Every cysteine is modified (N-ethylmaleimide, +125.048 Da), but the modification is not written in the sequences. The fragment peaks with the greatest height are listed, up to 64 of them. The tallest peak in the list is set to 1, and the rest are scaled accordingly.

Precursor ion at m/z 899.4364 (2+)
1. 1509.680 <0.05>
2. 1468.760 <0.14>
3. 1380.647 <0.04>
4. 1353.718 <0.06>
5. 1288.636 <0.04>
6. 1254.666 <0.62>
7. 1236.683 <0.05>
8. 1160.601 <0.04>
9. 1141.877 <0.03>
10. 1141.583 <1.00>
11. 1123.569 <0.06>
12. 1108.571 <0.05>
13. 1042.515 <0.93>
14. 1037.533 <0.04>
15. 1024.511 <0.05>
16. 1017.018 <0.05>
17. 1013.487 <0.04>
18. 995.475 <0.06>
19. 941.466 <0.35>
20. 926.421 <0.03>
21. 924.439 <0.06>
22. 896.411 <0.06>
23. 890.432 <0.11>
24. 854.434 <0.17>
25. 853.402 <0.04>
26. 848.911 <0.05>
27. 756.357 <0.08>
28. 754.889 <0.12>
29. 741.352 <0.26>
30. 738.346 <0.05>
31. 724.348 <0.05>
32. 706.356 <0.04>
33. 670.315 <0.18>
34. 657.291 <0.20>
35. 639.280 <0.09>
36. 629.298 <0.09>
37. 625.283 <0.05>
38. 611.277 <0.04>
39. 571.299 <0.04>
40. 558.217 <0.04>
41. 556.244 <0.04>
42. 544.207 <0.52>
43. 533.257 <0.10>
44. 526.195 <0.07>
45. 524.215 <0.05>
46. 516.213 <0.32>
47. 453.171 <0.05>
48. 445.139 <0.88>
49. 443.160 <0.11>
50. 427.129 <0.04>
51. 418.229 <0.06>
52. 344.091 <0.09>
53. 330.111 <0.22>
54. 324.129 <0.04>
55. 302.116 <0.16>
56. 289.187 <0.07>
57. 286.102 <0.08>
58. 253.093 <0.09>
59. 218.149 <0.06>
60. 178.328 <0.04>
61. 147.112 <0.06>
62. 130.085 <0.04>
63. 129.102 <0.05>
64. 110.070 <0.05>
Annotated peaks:
147.112: y1
218.149: y2
289.187: y3
418.229: y4
533.257: y5
670.315: y6
741.352: y7
854.434: y8
941.466: y9
1042.515: y10
1141.583: y11
571.299: y11²⁺
1254.666: y12
1468.760: y14
848.911: y15²⁺
330.111: b2
445.139: b3
544.207: b4
657.291: b5
756.357: b6
1380.647: b12
1509.680: b13
129.102: y1-H2O
130.085: y1-NH3
924.439: y9-NH3
1024.511: y10-H2O
1123.569: y11-H2O
427.129: b3-H2O
526.195: b4-H2O
639.280: b5-H2O
738.346: b6-H2O
926.421: b8-H2O
302.116: a2
516.213: a4
629.298: a5
890.432: p-H2O²⁺
253.093: internal-HD
324.129: internal-AHD
344.091: internal-CD
443.160: internal-CDV
453.171: internal-AHDE
556.244: internal-CDVI
110.070: immonium H
Best hit: TCDVIVTSLAHDEAAK
Confidence: 0.99
Mods: only the fixed ones
Precursor mass error: -1.8 ppm
Bonds covered: 15 of 15
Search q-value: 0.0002
Observed mass: 1796.858 Da
Order taken from the database: none

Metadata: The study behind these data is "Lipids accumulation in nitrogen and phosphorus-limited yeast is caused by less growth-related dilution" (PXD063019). Species listed for the study: Yarrowia lipolytica and Rhodotorula toruloides. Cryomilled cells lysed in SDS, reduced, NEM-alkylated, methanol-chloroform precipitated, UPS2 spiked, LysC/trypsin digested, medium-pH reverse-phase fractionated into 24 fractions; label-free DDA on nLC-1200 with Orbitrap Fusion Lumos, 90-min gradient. Recorded for this sample: strain: IFO0880; material: cells; method: label-free data-dependent acquisition, Orbitrap Fusion Lumos. Proteins were proteolysed with trypsin. The data were collected using HCD fragmentation.